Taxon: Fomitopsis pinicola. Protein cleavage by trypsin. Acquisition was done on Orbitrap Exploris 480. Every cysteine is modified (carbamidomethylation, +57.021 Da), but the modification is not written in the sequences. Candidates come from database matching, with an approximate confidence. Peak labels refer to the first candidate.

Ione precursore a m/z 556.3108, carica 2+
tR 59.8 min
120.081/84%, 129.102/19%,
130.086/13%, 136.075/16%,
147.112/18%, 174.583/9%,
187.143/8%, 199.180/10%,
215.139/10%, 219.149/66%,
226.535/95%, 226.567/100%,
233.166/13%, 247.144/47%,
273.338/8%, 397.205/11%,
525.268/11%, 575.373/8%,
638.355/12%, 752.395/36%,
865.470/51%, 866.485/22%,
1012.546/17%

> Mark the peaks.
147.112 [y1], 397.205 [y3], 525.268 [y4], 638.355 [y5], 752.395 [y6], 865.470 [y7], 1012.546 [y8], 247.144 [b2], 129.102 [y1-H2O], 130.086 [y1-NH3], 219.149 [a2], 120.081 [immonium F], 136.075 [immonium Y]

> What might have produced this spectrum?
VFLNLQSYK (very strong, 99%)

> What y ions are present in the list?
y1, y3, y4, y5, y6, y7 and y8.